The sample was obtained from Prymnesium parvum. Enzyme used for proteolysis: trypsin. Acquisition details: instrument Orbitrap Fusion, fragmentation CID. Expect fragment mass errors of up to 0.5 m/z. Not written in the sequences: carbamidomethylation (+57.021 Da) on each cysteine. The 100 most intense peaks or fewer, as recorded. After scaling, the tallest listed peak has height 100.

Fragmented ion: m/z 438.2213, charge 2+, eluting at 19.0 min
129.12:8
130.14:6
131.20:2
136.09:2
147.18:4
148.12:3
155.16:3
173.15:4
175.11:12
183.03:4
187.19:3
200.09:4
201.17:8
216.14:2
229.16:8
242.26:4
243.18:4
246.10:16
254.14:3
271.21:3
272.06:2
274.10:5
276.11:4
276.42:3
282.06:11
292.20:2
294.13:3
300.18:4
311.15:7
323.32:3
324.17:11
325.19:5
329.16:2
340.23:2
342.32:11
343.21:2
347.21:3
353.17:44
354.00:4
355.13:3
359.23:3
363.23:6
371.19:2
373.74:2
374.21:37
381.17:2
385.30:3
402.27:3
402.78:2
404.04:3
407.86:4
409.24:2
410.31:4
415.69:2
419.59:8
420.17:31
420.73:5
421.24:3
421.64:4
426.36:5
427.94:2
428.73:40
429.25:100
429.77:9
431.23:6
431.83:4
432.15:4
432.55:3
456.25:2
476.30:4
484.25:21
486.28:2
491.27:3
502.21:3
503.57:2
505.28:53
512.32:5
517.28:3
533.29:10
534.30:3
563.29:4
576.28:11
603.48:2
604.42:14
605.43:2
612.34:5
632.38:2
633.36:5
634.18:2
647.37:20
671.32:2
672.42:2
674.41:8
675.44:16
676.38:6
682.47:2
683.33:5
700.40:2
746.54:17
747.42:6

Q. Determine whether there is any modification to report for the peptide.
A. No.

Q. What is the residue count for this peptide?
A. It contains 8 residues.

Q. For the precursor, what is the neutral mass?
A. Multiplying (m/z − 1.00728) by 2 gives a neutral mass of 874.428 Da.

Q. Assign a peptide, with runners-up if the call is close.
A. EVAAMQAR - high, 99%

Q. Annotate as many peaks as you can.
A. 175.11 y1 | 201.17 a2 | 246.10 y2 | 282.06 b3-H2O | 300.18 b3 | 324.17 y6^2 | 353.17 b4-H2O | 354.00 b4-H2O M+1 | 371.19 b4 | 374.21 y3 | 429.25 precursor-H2O^2 | 484.25 b5-H2O | 502.21 b5 | 505.28 y4 | 576.28 y5 | 647.37 y6 | 683.33 b7-H2O | 746.54 y7 | 747.42 y7 M+1

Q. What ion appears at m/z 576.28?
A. The annotation at m/z 576.28 is y5, which stands for the last 5 residues (AMQAR), charge 1+.

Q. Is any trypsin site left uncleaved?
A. No site was missed.

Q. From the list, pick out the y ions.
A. y1, y2, y3, y4, y5, y6 and y7.

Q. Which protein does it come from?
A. Dipeptidase (AB1Y20_004380, A0AB34IZ61), residues 458 to 465.